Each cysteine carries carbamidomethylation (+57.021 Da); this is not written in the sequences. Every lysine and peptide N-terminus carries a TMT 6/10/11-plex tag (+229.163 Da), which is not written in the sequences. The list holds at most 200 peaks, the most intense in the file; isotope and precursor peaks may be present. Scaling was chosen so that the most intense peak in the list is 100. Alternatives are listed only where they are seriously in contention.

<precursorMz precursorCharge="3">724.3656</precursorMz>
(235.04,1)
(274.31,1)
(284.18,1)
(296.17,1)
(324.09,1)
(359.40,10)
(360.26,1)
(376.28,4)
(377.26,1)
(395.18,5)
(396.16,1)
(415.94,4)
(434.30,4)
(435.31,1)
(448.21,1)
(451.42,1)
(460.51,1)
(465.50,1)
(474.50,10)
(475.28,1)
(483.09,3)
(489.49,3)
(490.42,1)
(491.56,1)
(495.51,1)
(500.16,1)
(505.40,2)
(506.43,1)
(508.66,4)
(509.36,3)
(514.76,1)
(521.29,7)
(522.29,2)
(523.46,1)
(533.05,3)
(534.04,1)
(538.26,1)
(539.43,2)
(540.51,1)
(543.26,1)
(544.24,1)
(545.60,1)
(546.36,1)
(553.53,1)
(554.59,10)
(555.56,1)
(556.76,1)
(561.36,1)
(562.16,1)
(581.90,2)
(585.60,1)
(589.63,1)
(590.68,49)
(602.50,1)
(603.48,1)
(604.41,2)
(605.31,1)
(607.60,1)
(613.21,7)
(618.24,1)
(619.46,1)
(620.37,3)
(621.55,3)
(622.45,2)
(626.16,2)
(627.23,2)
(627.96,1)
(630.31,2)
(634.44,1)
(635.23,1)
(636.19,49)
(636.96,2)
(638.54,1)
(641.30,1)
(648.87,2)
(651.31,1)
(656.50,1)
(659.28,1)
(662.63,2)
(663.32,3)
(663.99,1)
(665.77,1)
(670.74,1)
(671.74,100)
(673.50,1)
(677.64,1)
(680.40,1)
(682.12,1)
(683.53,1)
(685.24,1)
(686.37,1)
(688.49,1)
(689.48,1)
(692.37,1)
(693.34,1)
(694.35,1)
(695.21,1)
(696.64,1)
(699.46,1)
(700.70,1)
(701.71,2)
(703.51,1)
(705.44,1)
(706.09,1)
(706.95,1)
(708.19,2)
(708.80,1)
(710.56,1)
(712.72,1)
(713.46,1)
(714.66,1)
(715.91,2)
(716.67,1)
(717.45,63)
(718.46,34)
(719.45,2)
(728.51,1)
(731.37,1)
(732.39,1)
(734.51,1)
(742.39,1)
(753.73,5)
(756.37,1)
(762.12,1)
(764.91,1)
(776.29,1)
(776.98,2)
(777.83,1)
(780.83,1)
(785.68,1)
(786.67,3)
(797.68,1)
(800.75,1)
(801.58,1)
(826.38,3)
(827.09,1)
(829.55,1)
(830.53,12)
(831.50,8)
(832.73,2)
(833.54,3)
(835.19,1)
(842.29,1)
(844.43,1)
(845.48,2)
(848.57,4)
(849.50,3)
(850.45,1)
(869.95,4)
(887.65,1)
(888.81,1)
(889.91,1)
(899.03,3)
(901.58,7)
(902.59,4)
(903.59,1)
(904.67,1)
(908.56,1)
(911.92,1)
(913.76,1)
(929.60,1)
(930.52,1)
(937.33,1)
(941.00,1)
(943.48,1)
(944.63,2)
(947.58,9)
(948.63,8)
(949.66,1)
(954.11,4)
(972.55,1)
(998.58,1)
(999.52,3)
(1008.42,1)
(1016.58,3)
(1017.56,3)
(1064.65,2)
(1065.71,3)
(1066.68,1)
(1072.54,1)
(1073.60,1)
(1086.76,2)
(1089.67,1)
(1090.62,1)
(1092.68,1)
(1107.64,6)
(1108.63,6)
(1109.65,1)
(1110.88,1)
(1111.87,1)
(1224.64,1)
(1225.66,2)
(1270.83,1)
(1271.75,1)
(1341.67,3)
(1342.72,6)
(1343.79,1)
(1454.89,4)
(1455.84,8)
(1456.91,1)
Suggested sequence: FLEDNVCYALPVSCVR (firm)
Modified residues: only the fixed ones | Calculated mass: 2170.0754 Da | Mass error: -0.2 ppm | Cleavages seen: 9 of 15 | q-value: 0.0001 | Protein: BEN domain-containing protein 5 (BEND5, Q7L4P6) | Protein positions: 7-22 | Observed mass: 2170.075 Da | Residues whose order the peaks leave open: F1-N5, C14-R16
Identified fragments:
m/z 434.30: y3
m/z 521.29: y4
m/z 620.37: y5
m/z 717.45: y6
m/z 359.40: y6++
m/z 830.53: y7
m/z 901.58: y8
m/z 1064.65: y9
m/z 533.05: y9++
m/z 848.57: b5
m/z 947.58: b6
m/z 474.50: b6++
m/z 1107.64: b7
m/z 554.59: b7++
m/z 636.19: b8++
m/z 1341.67: b9
m/z 671.74: b9++
m/z 1454.89: b10
m/z 435.31: y3 isotope
m/z 522.29: y4 isotope
m/z 718.46: y6 isotope
m/z 849.50: b5 isotope
m/z 902.59: y8 isotope

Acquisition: The material is from Homo sapiens. Recorded for this sample: run type: fraction series; strain: Jurkat; material: cells; health: T-cell acute lymphoblastic leukemia cell line; time: 4 hours; tmt channels: vehicle (DMSO) x3, ALV1 1 µM, ALV2 1 µM; fraction: 17. Proteolytic enzyme: trypsin. How were the spectra acquired? On Orbitrap Fusion Lumos, using CID. Fragment masses are of low resolution, good to about 0.5 m/z.